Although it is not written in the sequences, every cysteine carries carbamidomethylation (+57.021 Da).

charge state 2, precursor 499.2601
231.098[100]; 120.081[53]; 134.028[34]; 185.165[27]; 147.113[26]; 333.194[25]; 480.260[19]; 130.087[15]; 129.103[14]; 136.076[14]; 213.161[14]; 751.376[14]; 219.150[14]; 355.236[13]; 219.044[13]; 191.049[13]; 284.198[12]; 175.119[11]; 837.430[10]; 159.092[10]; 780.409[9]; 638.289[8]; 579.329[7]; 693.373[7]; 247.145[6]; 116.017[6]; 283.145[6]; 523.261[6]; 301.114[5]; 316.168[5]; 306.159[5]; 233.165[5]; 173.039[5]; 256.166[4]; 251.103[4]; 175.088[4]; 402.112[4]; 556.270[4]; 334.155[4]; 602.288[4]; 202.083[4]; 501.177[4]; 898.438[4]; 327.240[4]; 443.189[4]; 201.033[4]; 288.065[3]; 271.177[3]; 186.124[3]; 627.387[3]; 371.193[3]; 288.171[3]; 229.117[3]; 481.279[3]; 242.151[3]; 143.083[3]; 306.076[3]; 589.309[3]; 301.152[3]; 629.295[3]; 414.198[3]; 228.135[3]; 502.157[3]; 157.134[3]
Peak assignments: y1 +R 175.119, y4 +NFS 523.261, y5 +D 638.289, y6 +I 751.376, y7 +F 898.438, b2 +VF 247.145, b5 +IDN 589.309, a2 219.150, F immonium 120.081
Hits:
- VFIDNFSR (0.99)
Modifications: none | Molecular formula: C46H68N12O13 | Calculated mass: 996.5029 Da | Explained intensity: 18% | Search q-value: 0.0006 | Observed mass: 996.506 Da

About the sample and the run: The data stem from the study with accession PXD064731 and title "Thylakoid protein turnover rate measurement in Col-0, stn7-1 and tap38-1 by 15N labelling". Derived from Arabidopsis thaliana. Sample details: strain: Col-0; genotype: wild type; treatment: 15N metabolic labelling. Proteolysis: trypsin. MS2 spectra: HCD, acquired on Orbitrap Exploris 240.